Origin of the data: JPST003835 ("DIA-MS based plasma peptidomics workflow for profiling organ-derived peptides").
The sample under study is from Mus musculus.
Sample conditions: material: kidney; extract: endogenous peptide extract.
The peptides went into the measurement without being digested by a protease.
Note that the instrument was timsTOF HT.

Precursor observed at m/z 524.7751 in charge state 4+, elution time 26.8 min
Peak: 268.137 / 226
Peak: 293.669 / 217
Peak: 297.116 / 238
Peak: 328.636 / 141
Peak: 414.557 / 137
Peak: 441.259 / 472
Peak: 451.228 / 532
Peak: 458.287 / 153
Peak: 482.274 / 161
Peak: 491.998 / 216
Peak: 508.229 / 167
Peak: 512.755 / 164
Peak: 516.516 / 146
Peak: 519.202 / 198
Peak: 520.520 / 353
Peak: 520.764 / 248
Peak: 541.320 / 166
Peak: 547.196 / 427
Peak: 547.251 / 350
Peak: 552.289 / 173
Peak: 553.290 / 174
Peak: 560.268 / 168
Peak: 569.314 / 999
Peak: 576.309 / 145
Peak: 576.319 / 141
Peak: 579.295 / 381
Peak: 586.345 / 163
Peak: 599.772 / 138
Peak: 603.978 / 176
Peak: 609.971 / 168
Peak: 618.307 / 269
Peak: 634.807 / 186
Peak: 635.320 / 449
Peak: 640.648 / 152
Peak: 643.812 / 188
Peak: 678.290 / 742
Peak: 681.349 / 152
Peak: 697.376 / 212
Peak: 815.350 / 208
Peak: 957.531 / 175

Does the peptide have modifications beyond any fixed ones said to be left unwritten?
No, none.

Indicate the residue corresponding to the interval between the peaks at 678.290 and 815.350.
The separation is 137.060, consistent with histidine (H) at residue mass 137.059.

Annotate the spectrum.
547.25 → y4
678.29 → y5 +M
815.35 → y6 +H
579.30 → y9^2 +KTL
643.81 → y10^2 +E
441.26 → b4
569.31 → b5 +Q
697.38 → b6 +Q
609.97 → b15^3
634.81 → y10-H2O^2
268.14 → b2-NH3
552.29 → b5-NH3
576.31 → b10-NH3^2
541.32 → a5
520.52 → p-NH3^4
547.20 → int HMYD

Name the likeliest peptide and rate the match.
QRVGQQLEKTLHMYDHL
Posterior probability: 0.99

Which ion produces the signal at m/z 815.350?
At m/z 815.350: y6, corresponding to the last 6 residues (HMYDHL), charge 1+.

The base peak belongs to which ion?
Identity of m/z 569.314: b5 - the first 5 residues (QRVGQ), charge 1+.

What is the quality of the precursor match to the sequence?
The deviation from the calculated m/z of 524.7731 is +3.8 ppm.

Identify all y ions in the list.
y4, y5, y6, y9 and y10.